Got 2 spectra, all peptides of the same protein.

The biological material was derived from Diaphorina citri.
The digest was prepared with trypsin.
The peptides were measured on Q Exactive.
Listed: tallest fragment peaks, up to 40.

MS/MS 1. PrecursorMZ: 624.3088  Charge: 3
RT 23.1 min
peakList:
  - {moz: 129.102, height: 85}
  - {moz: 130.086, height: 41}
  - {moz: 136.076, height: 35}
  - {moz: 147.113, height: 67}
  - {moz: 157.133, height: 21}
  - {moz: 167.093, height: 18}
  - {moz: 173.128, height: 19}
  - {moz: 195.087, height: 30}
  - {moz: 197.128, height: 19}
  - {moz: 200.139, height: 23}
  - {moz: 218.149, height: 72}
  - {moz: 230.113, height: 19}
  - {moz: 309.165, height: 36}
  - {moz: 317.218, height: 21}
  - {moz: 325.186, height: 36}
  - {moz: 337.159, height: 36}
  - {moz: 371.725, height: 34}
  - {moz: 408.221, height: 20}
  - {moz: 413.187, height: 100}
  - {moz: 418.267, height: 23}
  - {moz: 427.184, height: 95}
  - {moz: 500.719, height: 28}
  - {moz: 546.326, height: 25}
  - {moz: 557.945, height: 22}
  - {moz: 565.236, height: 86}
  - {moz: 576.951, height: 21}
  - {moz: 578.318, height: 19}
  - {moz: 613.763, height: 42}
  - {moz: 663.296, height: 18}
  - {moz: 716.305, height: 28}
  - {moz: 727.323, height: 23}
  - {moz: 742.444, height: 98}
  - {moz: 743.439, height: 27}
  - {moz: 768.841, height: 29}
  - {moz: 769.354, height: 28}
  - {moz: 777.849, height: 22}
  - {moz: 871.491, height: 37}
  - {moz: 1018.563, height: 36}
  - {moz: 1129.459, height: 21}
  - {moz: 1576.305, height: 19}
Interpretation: AAGHYESHFEPVQTVAK (99%)
Peak assignments:
y1-H2O	129.102
y1-NH3	130.086
Y immonium	136.076
y1	147.113
int GH-CO	167.093
int GH	195.087
int PV	197.128
y2-H2O	200.139
y2	218.149
int QT	230.113
a4	309.165
y3	317.218
int PVQ	325.186
b4	337.159
y7++	371.725
y4	418.267
b8++	427.184
b9++	500.719
y5	546.326
y14+++	557.945
b10++	565.236
y15+++	576.951
y10++	578.318
b11++	613.763
b12++	663.296
b7	716.305
b13++	727.323
y7	742.444
b14-H2O++	768.841
b14-NH3++	769.354
b14++	777.849
y8	871.491
y9	1018.563
b10	1129.459

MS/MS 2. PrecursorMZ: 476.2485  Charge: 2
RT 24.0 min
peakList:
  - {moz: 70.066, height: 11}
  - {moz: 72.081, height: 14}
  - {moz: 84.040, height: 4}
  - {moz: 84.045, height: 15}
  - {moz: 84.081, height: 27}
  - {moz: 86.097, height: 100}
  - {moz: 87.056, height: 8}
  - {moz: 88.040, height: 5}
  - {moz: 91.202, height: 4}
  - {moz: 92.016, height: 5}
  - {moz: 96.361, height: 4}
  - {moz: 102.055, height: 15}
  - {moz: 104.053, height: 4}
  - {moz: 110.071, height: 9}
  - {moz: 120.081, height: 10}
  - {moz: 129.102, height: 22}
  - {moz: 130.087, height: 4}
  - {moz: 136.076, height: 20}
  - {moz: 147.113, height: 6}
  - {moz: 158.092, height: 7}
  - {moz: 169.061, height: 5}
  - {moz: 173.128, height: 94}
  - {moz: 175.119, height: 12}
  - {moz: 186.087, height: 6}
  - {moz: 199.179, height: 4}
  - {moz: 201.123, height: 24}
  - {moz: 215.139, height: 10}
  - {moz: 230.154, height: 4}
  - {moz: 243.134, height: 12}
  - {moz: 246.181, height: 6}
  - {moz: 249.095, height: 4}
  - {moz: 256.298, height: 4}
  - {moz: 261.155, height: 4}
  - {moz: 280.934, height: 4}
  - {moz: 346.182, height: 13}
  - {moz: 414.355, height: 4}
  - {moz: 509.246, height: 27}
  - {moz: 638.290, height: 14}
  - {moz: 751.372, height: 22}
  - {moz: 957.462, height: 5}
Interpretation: SIIEYGGGR (99%)
Peak assignments:
E-H2O immonium	84.045
L/I immonium	86.097
E immonium	102.055
Y immonium	136.076
y1-NH3	158.092
a2	173.128
y1	175.119
b2	201.123
int IE-CO	215.139
int IE	243.134
y4	346.182
y5	509.246
y6	638.290
y7	751.372

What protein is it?
protein disulfide-isomerase (LOC103513227, A0A3Q0J1D0).

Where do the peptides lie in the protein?
SIIEYGGGR (110-118), AAGHYESHFEPVQTVAK (263-279).

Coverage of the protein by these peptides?
covered=26; length=287 residues; coverage=9%